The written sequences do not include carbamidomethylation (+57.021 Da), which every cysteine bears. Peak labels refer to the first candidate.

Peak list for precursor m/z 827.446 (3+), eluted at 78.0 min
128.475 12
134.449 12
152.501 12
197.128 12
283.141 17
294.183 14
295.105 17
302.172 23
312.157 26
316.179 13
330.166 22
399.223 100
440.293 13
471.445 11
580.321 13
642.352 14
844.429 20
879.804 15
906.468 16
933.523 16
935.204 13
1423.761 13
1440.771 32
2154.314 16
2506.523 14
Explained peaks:
y4 399.223
b3-H2O 312.157
y3 302.172
b3 330.166
internal PQG 283.141
y9 906.468
internal PPV 294.183
b6 642.352
internal PV 197.128
Proposed sequence: DTLAQLPAAAGTKPPAAPQGPQPPVS (60%); alternatively something unlisted (40%)

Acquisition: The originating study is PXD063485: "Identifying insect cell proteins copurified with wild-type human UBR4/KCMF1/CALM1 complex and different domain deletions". The analysed material came from Trichoplusia ni. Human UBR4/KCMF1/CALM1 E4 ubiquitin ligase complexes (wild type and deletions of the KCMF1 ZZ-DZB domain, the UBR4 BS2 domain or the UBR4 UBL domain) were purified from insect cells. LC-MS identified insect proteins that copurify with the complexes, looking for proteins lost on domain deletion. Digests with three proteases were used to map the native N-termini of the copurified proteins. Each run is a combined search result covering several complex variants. Sample details: strain: High Five cells; material: purified recombinant human UBR4/KCMF1/CALM1 complex with copurified insect proteins; extract: HisTrap affinity and size-exclusion purification. Digestion of the proteins employed Asp-N. Instrument: Orbitrap Exploris 480; fragmentation: HCD.